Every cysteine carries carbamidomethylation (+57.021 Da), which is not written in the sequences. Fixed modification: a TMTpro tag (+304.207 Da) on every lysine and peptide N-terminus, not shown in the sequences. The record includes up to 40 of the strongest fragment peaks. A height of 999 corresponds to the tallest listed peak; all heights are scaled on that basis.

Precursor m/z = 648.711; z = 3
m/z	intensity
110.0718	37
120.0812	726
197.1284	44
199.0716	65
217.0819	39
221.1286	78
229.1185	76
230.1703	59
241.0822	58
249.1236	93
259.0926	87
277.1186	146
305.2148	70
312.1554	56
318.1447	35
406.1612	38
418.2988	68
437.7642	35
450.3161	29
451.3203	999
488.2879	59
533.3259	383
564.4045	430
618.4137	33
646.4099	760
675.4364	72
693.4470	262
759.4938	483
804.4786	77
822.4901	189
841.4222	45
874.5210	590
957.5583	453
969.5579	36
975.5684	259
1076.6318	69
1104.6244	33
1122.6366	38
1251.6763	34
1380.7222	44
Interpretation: LDILDTFEEIK
Reliability: confident, 99%
Mods: only the fixed ones; Intensity explained: 93%; Bond coverage: 10 of 10; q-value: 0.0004; Organism: Python bivittatus
Peaks accounted for:
110.0718	37	?
120.0812	726	imm F
197.1284	44	?
199.0716	65	internal DT-H2O
217.0819	39	internal DT
221.1286	78	internal TF-CO
229.1185	76	internal DI
230.1703	59	?
241.0822	58	internal EE-H2O
249.1236	93	internal TF
259.0926	87	internal EE
277.1186	146	internal FE
305.2148	70	whole tag
312.1554	56	?
318.1447	35	?
406.1612	38	internal FEE
418.2988	68	b1
437.7642	35	?
450.3161	29	?
451.3203	999	y1
488.2879	59	?
533.3259	383	b2
564.4045	430	y2
618.4137	33	a3
646.4099	760	b3
675.4364	72	y3-H2O
693.4470	262	y3
759.4938	483	b4
804.4786	77	y4-H2O
822.4901	189	y4
841.4222	45	?
874.5210	590	b5
957.5583	453	b6-H2O
969.5579	36	y5
975.5684	259	b6
1076.6318	69	?
1104.6244	33	b7-H2O
1122.6366	38	b7
1251.6763	34	b8
1380.7222	44	b9

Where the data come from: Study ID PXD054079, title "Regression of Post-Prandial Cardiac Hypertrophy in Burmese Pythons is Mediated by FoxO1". The sample derives from Python bivittatus. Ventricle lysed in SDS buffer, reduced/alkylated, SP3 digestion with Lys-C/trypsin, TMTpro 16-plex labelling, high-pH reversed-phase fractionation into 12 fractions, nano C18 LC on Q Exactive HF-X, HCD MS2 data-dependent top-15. The sample: material: heart ventricle tissue; mixed: pooled feeding timepoints (TMT multiplex). Protease used: trypsin. Acquired on Q Exactive HF-X. The peak lists were processed by MaxQuant, which moves fragments of known charge to their 1+ m/z.